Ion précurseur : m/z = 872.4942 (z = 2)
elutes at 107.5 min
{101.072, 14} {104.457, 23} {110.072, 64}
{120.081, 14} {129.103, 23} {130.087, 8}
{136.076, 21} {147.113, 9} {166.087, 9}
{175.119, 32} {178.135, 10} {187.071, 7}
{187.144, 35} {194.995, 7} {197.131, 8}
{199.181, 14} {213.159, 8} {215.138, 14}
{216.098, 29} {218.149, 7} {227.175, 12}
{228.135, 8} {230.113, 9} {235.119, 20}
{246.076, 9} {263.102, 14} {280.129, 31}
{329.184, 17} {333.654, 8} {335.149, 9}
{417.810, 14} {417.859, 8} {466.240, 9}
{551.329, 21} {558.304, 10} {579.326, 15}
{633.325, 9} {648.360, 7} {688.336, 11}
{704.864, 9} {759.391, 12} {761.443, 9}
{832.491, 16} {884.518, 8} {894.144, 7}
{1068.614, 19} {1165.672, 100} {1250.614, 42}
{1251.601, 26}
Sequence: LLSQHPHVALTAITSR (prob. 90%)
Calculated monoisotopic mass: 1742.9792 Da
Error: -3.0 ppm
Share of listed intensity explained: 40%
Bonds covered: 5 of 15
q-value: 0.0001
Protein's organism: Bordetella bronchiseptica
Precursor neutral mass: 1742.974 Da
Residues the ladder does not order: S3-H5, H7-V8, A9-S15
Interpreted peaks:
{101.072, 14} [imm. Q] {104.457, 23} [?] {110.072, 64} [imm. H]
{120.081, 14} [?] {129.103, 23} [?] {130.087, 8} [?]
{136.076, 21} [?] {147.113, 9} [?] {166.087, 9} [?]
{175.119, 32} [y1] {178.135, 10} [?] {187.071, 7} [?]
{187.144, 35} [?] {194.995, 7} [?] {197.131, 8} [?]
{199.181, 14} [a2] {213.159, 8} [?] {215.138, 14} [?]
{216.098, 29} [?] {218.149, 7} [?] {227.175, 12} [b2]
{228.135, 8} [?] {230.113, 9} [?] {235.119, 20} [?]
{246.076, 9} [?] {263.102, 14} [?] {280.129, 31} [?]
{329.184, 17} [int(LSQ)] {333.654, 8} [?] {335.149, 9} [?]
{417.810, 14} [?] {417.859, 8} [?] {466.240, 9} [int(LSQH)]
{551.329, 21} [a5] {558.304, 10} [?] {579.326, 15} [b5]
{633.325, 9} [?] {648.360, 7} [?] {688.336, 11} [?]
{704.864, 9} [?] {759.391, 12} [?] {761.443, 9} [?]
{832.491, 16} [y8] {884.518, 8} [?] {894.144, 7} [?]
{1068.614, 19} [y10] {1165.672, 100} [y11] {1250.614, 42} [?]
{1251.601, 26} [?]

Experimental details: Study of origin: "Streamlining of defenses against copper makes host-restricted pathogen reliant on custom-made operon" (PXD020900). Sampled organism(s): Bordetella bronchiseptica. French press lysis; ultracentrifugation into soluble and insoluble fractions; short SDS-PAGE stacking, one gel slice per sample, in-gel trypsin digestion; nanoLC C18 500 mm, 170 min gradient; Q Exactive HCD top-15 DDA. Sample details: material: cells; medium: Stainer-Scholte medium. Proteins were digested with trypsin. The mass spectrometer was Q Exactive.